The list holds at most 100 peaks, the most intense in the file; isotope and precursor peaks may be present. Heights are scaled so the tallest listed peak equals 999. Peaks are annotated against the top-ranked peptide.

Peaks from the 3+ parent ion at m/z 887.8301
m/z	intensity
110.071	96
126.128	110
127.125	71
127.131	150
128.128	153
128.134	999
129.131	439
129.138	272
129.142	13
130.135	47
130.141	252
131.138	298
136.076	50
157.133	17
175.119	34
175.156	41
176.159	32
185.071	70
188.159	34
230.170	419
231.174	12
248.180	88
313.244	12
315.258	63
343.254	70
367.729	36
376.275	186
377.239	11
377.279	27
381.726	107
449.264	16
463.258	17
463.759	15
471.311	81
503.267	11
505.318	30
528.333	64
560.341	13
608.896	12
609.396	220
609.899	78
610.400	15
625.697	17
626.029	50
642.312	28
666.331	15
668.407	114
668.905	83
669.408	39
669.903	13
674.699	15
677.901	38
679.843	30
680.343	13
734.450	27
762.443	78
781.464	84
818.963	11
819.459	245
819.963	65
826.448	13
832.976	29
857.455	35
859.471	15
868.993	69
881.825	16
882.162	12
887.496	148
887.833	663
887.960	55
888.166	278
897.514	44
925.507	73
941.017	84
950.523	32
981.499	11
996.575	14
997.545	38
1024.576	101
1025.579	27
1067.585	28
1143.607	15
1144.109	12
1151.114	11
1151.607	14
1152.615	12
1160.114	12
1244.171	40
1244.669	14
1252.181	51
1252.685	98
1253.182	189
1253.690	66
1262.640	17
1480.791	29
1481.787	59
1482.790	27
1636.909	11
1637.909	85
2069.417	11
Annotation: 376.28: y1, 505.32: y2, 781.46: y4, 997.55: y6, 677.90: y7²⁺, 1637.91: y10, 819.46: y10²⁺, 868.99: y11²⁺, 950.52: y12²⁺, 1067.59: y14²⁺, 1160.11: y16²⁺, 343.25: b1, 471.31: b2, 528.33: b3, 762.44: b5, 381.73: b5²⁺, 925.51: b6, 463.26: b6²⁺, 1024.58: b7, 832.98: b11²⁺, 941.02: b13²⁺, 1143.61: b16²⁺, 1151.11: y16-H2O²⁺, 315.26: a1, 734.45: a5, 897.51: a6, 996.58: a7, 881.83: parent-H2O³⁺, 887.83: parent³⁺, 857.46: internal PGEK[TMT6plex]TD, 110.07: Imm-H, 136.08: Imm-Y, 230.17: intact tag, 126.13: tag reporter, 127.13: tag reporter, 127.13: tag reporter, 128.13: tag reporter, 128.13: tag reporter, 129.13: tag reporter, 129.14: tag reporter, 129.14: tag reporter, 130.14: tag reporter, 130.14: tag reporter, 131.14: tag reporter, 231.17: intact tag isotope, 377.28: y1 isotope, 463.76: b6²⁺ isotope, 819.96: y10²⁺ isotope, 882.16: parent-H2O³⁺ isotope, 888.17: parent³⁺ isotope, 1025.58: b7 isotope, 1144.11: b16²⁺ isotope, 1151.61: y16-H2O²⁺ isotope
Best candidate: [TMT6plex]-IQGPHYVPGEK[TMT6plex]TDLYEK[TMT6plex]
How sure: very likely
Could also be: n/a
Precursor mass error: -3.7 ppm; Share of listed intensity explained: 76%; Cleavages seen: 11 of 16; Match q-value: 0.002; From protein: Elongation factor 2 (Q9NDT2); Organism: Plasmodium falciparum; Observed mass: 2660.468 Da

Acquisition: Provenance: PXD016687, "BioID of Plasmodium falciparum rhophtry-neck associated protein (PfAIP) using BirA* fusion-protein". Organism: Plasmodium falciparum. Conditions of this sample: material: schizont-infected erythrocytes; genotype: PfAIP-2xFKBP-GFP with mCherry-FRB-BirA* ligase; extract: streptavidin enrichment of biotinylated proteins; method: TMT labelling, nanoLC-MS/MS Q Exactive Plus, positive DDA; mixed samples: rapalog-treated and untreated. Digestion of the proteins employed trypsin.